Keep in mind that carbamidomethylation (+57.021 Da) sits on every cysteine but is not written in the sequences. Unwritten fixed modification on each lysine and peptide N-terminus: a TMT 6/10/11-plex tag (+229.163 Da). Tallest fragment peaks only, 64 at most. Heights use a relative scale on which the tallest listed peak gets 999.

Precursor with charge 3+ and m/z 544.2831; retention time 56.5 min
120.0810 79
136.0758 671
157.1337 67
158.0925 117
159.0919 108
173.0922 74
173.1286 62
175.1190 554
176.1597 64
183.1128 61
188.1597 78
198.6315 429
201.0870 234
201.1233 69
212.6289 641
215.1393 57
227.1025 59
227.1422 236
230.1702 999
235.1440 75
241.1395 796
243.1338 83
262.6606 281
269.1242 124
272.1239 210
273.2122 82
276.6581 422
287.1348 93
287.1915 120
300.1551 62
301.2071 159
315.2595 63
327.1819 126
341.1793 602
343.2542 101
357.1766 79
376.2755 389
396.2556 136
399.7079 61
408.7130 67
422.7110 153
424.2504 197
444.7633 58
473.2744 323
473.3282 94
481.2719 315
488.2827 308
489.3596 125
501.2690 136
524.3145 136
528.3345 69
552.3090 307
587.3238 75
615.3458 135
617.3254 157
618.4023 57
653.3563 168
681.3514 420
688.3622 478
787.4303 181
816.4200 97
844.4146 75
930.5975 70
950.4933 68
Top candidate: GHGAEYVAEALER (confidence 0.99)
Modifications: only the fixed ones
Molecular formula: C68[13C]4H112N19[15N]O23
Monoisotopic mass: 1629.8314 Da
Precursor mass error: -2.4 ppm
Share of listed intensity explained: 69%
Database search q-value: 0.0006
Taxon: Mus musculus
Cleavage: one end was not made by the enzyme
Order taken from the database: A10-E12
Interpreted peaks:
- 136.0758: imm Y
- 158.0925: y1-NH3
- 173.0922: internal-AE-CO
- 175.1190: y1
- 201.0870: internal-AE
- 212.6289: b2++
- 215.1393: internal-LE-CO
- 230.1702: cleaved tag
- 241.1395: b3++
- 243.1338: internal-LE
- 272.1239: internal-AEA
- 276.6581: b4++
- 287.1348: y2-NH3
- 287.1915: b1
- 300.1551: internal-VAE
- 341.1793: b5++
- 396.2556: a2
- 422.7110: b6++
- 424.2504: b2
- 481.2719: b3
- 488.2827: y4
- 524.3145: a4
- 552.3090: b4
- 617.3254: y5
- 653.3563: a5
- 681.3514: b5
- 688.3622: y6
- 787.4303: y7
- 816.4200: a6
- 844.4146: b6
- 950.4933: y8

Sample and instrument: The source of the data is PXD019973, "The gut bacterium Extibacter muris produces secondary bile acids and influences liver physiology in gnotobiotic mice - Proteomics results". The sample comes from Mus musculus. Liver lysed in urea/CHAPS buffer, desalted, TMT-10-plex labelled; nano-UPLC (C18, 150 min gradient) on Q Exactive HF; search against mouse UniProt in ProteomeDiscoverer 2.2. The sample: material: liver. Enzyme used for proteolysis: trypsin. The instrument was Q Exactive HF.